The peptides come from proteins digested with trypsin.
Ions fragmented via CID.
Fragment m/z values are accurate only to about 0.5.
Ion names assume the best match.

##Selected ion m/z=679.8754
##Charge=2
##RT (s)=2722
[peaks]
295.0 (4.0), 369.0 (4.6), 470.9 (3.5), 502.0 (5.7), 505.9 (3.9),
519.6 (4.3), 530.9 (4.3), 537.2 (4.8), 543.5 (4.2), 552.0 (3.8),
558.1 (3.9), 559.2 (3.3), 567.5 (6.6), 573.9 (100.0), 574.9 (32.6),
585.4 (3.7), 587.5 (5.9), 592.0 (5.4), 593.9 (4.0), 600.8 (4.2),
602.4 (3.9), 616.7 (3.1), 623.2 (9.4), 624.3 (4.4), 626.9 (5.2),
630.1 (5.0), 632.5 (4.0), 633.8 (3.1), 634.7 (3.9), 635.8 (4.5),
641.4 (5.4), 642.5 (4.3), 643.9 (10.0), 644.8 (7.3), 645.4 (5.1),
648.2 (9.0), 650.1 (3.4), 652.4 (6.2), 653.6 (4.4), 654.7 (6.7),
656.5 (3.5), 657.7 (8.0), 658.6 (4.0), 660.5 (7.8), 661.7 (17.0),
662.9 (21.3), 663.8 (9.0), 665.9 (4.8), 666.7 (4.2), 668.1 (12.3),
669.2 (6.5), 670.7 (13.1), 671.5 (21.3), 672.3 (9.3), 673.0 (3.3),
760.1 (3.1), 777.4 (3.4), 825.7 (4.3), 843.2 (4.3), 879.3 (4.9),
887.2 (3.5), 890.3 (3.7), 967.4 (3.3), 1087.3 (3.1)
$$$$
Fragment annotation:
573.9	y10++
670.7	parent-H2O++
Best candidate: VIPAVDYVQAQR
ID confidence: 85%
Cleavages seen: 1 of 11; Measured neutral mass: 1357.736 Da